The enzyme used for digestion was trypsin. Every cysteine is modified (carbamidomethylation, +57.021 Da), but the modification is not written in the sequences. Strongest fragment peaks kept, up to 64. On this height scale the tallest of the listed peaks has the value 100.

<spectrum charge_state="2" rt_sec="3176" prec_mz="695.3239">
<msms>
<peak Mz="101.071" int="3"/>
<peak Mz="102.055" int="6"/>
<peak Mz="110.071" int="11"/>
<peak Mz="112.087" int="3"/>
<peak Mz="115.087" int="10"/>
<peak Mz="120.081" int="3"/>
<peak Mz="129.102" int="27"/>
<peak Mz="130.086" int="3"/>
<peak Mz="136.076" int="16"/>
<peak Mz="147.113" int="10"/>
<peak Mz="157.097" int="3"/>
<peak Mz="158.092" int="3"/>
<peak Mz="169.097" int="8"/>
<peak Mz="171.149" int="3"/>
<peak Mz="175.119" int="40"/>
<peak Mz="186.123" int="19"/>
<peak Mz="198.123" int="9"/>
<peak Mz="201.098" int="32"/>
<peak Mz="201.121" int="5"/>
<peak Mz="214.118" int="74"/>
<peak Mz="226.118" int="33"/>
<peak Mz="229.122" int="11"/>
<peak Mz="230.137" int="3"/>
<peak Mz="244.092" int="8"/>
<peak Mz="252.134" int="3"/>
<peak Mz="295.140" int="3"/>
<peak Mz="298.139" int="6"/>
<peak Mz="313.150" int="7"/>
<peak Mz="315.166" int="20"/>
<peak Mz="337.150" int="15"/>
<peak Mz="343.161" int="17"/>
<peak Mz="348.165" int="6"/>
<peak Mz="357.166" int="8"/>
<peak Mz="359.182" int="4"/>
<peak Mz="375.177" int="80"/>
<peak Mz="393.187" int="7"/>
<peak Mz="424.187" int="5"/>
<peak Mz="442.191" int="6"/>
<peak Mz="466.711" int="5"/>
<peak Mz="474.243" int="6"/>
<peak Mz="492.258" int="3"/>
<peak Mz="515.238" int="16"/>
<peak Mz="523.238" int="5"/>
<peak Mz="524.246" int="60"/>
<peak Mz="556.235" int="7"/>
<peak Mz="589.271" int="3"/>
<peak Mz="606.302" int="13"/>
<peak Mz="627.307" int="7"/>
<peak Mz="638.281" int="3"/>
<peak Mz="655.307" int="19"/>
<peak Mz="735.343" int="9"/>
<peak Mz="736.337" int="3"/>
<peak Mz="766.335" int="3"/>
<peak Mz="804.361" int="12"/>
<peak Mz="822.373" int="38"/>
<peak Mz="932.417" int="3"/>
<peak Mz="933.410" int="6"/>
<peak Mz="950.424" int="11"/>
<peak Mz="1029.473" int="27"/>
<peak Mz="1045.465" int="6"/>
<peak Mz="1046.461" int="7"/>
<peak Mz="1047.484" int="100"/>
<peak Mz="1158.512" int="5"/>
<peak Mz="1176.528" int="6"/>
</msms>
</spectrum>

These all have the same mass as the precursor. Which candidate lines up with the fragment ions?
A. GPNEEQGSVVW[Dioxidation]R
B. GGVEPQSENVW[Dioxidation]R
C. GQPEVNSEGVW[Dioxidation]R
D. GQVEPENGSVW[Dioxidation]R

Answer: B

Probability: 90%
Identified fragments:
* 101.07 = Q immonium
* 102.06 = E immonium
* 112.09 = R-17 immonium
* 129.10 = int(GV-28)
* 157.10 = int(GV)
* 158.09 = y1-17
* 175.12 = y1
* 186.12 = a3
* 198.12 = int(PQ-28)
* 214.12 = b3
* 226.12 = int(PQ)
* 244.09 = int(EN)
* 295.14 = int(PQS-18)
* 313.15 = int(PQS)
* 315.17 = a4
* 343.16 = b4
* 375.18 = y2-18
* 393.19 = y2
* 442.19 = int(EPQS)
* 466.71 = y7-18^2+
* 474.24 = y3-18
* 492.26 = y3
* 515.24 = y8-18^2+
* 524.25 = y8^2+
* 556.24 = int(PQSEN)
* 589.27 = y4-17
* 606.30 = y4
* 627.31 = a7
* 638.28 = b7-17
* 655.31 = b7
* 735.34 = y5
* 766.34 = b8-18
* 804.36 = y6-18
* 822.37 = y6
* 932.42 = y7-18
* 933.41 = y7-17
* 950.42 = y7
* 1029.47 = y8-18
* 1047.48 = y8
* 1158.51 = y9-18
* 1176.53 = y9